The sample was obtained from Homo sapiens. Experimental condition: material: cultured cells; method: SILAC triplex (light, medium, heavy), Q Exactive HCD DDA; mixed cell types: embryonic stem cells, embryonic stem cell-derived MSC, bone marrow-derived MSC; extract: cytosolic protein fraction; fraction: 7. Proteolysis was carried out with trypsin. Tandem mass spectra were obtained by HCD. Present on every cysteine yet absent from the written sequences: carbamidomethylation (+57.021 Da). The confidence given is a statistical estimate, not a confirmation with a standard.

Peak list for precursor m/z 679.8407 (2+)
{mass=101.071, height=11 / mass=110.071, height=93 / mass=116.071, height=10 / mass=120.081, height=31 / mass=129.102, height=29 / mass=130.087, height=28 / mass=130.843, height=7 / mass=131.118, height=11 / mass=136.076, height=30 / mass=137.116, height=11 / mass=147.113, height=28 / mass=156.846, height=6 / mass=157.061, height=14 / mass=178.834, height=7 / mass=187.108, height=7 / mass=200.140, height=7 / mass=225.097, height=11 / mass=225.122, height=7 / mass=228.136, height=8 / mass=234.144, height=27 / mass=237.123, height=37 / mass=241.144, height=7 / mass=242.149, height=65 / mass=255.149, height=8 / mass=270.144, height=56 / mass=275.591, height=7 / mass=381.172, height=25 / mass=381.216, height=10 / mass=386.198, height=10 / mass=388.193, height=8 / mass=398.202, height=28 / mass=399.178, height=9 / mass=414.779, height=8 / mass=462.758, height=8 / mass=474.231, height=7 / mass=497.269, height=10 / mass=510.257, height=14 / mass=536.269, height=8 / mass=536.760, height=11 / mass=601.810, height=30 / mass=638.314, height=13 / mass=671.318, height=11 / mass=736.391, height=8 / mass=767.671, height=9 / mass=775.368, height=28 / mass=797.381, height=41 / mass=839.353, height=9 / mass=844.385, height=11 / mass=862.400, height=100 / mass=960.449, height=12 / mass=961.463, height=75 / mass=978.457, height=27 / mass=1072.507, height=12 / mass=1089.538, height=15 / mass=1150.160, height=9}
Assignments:
- 101.071: Q immonium
- 110.071: H immonium
- 120.081: F immonium
- 129.102: y1-H2O
- 130.087: y1-NH3
- 147.113: y1
- 157.061: b1
- 187.108: internal VS
- 200.140: internal QV-CO
- 225.097: internal SH
- 228.136: internal QV
- 234.144: y2
- 242.149: a2
- 270.144: b2
- 381.172: b3-NH3
- 381.216: y3
- 388.193: y6^2
- 398.202: b3
- 497.269: b4
- 510.257: y4
- 536.269: y9-H2O^2
- 536.760: y9-NH3^2
- 601.810: y10^2
- 638.314: y5
- 671.318: p-NH3^2
- 775.368: y6
- 844.385: y7-H2O
- 862.400: y7
- 960.449: b8-H2O
- 961.463: y8
- 978.457: b8
- 1072.507: y9-NH3
- 1089.538: y9
Proposed sequence: (ac)-NIQVSHQEFSK - very strong, 99%
Modified residues: acetylation on the N-terminus
Theoretical neutral mass: 1357.6626 Da
Error: +3.1 ppm
Share of listed intensity explained: 76%
Protein: Programmed cell death 6-interacting protein (PDCD6IP, Q8WUM4)
Location: 628-638
Protein's organism: Homo sapiens